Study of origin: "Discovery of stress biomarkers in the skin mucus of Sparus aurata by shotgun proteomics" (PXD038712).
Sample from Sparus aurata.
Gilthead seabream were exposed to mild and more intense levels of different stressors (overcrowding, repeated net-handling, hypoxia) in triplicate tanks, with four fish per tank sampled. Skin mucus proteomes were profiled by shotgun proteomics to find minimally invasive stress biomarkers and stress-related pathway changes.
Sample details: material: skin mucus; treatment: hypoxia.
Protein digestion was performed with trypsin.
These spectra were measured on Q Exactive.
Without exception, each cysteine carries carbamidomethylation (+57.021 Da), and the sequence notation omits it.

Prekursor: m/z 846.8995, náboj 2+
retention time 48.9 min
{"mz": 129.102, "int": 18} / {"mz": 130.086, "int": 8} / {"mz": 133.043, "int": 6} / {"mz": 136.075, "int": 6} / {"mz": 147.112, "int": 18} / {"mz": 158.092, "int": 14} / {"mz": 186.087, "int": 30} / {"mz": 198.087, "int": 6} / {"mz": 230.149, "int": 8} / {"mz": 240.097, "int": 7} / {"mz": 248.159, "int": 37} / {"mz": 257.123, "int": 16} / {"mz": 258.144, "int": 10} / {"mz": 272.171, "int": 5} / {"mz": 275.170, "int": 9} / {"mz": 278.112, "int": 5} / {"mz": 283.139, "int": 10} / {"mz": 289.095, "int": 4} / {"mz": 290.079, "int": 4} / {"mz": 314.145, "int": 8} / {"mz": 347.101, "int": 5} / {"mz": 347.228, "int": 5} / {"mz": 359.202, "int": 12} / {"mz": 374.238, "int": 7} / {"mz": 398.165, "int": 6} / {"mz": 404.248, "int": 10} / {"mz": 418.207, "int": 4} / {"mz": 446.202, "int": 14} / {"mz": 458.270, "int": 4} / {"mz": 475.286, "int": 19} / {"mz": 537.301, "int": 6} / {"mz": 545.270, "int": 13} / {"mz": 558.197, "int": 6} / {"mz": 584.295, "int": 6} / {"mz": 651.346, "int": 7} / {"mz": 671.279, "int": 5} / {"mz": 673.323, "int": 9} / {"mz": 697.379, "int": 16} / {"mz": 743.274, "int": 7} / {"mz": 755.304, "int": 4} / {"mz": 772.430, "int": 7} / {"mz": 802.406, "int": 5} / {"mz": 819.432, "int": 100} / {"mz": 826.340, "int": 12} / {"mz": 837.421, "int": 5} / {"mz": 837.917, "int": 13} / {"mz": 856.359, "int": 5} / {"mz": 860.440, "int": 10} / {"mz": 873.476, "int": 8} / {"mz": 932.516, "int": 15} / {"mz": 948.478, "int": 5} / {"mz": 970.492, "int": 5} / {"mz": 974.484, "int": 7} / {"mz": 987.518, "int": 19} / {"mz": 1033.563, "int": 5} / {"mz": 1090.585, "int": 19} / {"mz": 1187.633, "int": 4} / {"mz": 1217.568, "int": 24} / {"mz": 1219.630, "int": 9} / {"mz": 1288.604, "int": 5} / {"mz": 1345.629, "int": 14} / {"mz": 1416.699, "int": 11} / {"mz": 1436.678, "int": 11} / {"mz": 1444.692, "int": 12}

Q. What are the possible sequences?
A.
1. NAAGCEGTIPANYVQK | 0.90

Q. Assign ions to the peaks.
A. y1 +K 147.112, y2 +Q 275.170, y3 +V 374.238, y4 +Y 537.301, y5 +N 651.346, y7 +PA 819.432, y8 +I 932.516, y9 +T 1033.563, y10 +G 1090.585, y11 +E 1219.630, y13 +GC 1436.678, b2 +NA 186.087, b3 +A 257.123, b4 +G 314.145, y1-H2O 129.102, y1-NH3 130.086, y2-NH3 258.144, y7-NH3 802.406, b3-NH3 240.097, b8-H2O 743.274, b9-H2O 856.359, a2 158.092, internal-NY 278.112, internal-PAN 283.139, internal-AGC 289.095, internal-CE 290.079, internal-GCE 347.101, internal-PANY 446.202, internal-PANYV 545.270, internal-PANYVQ 673.323, imm. C(cam) 133.043, imm. Y 136.075
Apparently also in the isolation window: RGPCIIYNQDAGVTK [z=2] - y2 248.159, y3 347.228, y4 404.248, y5 475.286, b5 584.295, b6 697.379, b7 860.440, b8 974.484, b10 1217.568, b11 1288.604, b12 1345.629, b13 1444.692